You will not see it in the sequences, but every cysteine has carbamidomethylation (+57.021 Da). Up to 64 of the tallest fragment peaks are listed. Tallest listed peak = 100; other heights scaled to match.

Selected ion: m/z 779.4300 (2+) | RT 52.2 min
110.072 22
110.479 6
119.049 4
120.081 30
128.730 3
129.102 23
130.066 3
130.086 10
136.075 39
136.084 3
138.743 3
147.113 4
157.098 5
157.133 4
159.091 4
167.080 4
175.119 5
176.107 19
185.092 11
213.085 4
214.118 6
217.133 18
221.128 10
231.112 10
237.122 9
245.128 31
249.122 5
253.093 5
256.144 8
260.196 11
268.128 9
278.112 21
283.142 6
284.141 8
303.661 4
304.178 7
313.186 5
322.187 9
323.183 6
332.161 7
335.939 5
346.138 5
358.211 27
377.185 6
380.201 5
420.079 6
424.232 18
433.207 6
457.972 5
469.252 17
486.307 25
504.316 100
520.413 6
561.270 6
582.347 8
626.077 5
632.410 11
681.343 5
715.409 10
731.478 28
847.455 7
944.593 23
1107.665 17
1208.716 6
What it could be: {"FTTTYNVVKPFLK": "90%"}
Theoretical neutral mass: 1556.8603 Da | Cleavages seen: 7 of 12 | Protein match: Retinaldehyde-binding protein 1 (RLBP1, P12271) | Location: 247-259 | Observed mass: 1556.845 Da | Residues the ladder does not order: F1-T2, T3-Y5, N6-V7, P10-F11
Marked peaks: 147.113: y1; 260.196: y2; 504.316: y4; 632.410: y5; 731.478: y6; 944.593: y8; 249.122: b2; 129.102: y1-18; 130.086: y1-17; 486.307: y4-18; 231.112: b2-18; 332.161: b3-18; 433.207: b4-18; 221.128: a2; 214.118: internal-NV; 217.133: internal-PF-28; 245.128: internal-PF; 278.112: internal-YN; 313.186: internal-NVV; 358.211: internal-PFL; 120.081: imm F; 136.075: imm Y

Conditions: Sample source (organism): Homo sapiens. Fragmentation method: HCD.